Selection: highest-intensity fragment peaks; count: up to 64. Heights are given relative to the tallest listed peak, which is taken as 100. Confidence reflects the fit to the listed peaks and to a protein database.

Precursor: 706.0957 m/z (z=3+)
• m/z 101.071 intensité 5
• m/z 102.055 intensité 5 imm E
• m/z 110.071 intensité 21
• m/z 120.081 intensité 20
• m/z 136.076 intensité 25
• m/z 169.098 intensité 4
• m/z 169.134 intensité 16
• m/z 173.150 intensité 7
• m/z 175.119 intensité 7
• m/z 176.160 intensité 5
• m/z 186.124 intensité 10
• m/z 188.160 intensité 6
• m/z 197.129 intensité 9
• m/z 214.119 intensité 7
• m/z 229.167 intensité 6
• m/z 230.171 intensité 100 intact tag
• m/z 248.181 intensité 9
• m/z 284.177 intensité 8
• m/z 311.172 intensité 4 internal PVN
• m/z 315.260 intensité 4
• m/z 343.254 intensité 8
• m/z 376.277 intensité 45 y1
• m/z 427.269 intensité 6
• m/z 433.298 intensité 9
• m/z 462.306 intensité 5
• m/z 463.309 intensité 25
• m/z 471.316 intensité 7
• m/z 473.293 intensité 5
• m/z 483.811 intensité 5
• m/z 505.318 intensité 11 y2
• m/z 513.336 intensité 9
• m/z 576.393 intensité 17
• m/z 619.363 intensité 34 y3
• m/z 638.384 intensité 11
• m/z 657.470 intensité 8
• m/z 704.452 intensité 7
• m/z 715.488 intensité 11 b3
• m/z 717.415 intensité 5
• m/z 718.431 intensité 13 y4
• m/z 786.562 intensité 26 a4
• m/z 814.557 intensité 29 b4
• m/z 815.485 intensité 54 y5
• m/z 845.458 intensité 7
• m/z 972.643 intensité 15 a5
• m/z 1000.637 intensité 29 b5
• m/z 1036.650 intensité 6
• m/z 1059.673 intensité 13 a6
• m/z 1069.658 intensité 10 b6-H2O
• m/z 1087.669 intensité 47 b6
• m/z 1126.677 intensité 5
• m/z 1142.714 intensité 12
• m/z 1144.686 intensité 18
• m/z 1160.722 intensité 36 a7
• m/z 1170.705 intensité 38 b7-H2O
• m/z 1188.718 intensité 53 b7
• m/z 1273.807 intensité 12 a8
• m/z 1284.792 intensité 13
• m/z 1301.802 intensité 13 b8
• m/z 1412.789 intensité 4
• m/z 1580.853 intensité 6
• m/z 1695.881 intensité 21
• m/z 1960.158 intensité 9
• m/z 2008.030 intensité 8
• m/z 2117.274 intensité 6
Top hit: [TMT6plex]-AK[TMT6plex]GVWSTLPVNEK[TMT6plex]
Est. probability: 0.99
Mods: a TMT 6/10/11-plex tag on the N-terminus, a TMT 6/10/11-plex tag on K2 and a TMT 6/10/11-plex tag on K13 | Formula: C89[13C]12H165N20[15N]3O25 | Precursor error: -0.4 ppm | Matched intensity: 59% | Backbone bonds with an ion: 10 of 12 | Protein's organism: Homo sapiens | Stretches of unproven order: A1-G3

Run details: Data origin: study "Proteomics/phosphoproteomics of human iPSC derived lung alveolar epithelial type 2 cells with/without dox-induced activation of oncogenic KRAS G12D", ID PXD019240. The sample was prepared from Homo sapiens. The sample: strain: iPSC line with NKX2-1 GFP and SFTPC tdTomato reporters; material: iPSC-derived alveolar epithelial type 2 cells; genotype: doxycycline-inducible KRAS G12D in AAVS1; extract: whole proteome; tmt mix: doxycycline vs vehicle. Proteins were cut into peptides with trypsin. Spectra were acquired on Q Exactive HF-X. The software merged each recognised isotope cluster into one peak at charge 1.